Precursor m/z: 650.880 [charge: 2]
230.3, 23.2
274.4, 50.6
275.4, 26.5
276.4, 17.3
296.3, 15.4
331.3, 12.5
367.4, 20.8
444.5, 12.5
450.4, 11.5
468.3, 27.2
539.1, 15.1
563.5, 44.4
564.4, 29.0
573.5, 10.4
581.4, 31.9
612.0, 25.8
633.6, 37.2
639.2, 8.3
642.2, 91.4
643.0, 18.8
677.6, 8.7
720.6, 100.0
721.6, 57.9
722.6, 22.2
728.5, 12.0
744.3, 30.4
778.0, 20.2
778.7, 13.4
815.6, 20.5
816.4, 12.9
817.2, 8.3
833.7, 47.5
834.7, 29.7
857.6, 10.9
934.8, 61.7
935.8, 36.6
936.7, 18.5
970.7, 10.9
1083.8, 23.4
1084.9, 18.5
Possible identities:
1) [Gln->pyro-Glu]-QIAATIFELIAK: 0.99
Protein match: Enoyl reductase (ER) domain-containing protein (SELMODRAFT_271100, D8RU69) | Position in protein: 290-301 | Observed mass: 1299.745 Da
Fragment ions:
- 331.3: y3
- 444.5: y4
- 573.5: y5
- 720.6: y6
- 833.7: y7
- 934.8: y8
- 539.1: y10 2+
- 296.3: b3
- 367.4: b4
- 468.3: b5
- 581.4: b6
- 728.5: b7
- 857.6: b8
- 970.7: b9
- 1083.8: b10
- 815.6: y7-H2O
- 450.4: b5-H2O
- 563.5: b6-H2O
- 642.2: precursor-H2O 2+
- 721.6: y6 iso1
- 834.7: y7 iso1
- 935.8: y8 iso1
- 1084.9: b10 iso1

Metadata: The sample was obtained from Selaginella moellendorffii. Enzyme used for proteolysis: trypsin. The peptides were measured on Orbitrap Fusion Lumos. Fragment m/z values are accurate only to about 0.5.